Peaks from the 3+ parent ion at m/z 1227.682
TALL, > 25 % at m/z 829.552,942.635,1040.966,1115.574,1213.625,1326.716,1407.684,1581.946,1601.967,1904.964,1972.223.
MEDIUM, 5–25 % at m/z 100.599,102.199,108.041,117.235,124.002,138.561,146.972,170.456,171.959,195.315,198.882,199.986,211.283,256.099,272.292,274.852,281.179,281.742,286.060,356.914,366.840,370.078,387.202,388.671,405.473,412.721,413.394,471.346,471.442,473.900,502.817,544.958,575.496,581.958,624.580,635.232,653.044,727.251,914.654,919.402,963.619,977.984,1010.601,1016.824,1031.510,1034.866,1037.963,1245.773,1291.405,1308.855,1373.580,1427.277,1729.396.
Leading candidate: [TMT6plex]-K[TMT6plex]IEIPSGGLLDAPEDLTFLPGFNLEGIPNR
P(correct): 0.60
Peak identities: b(3) at 829.552 | b(4) at 942.635 | y(11) at 1213.625 | y(12) at 1326.716 | b(11) at 1581.946

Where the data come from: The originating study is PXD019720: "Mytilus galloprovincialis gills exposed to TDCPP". Sample organism: Mytilus galloprovincialis. Conditions of this sample: run type: fraction series; material: gills; mixed conditions: control, solvent control (acetone) and TDCPP 10 µg/L at 7 and 28 days; extract: high pH reversed-phase peptide fraction; fraction: fraction 6. Cleaved with trypsin. The mass spectrometer was LTQ Orbitrap Elite.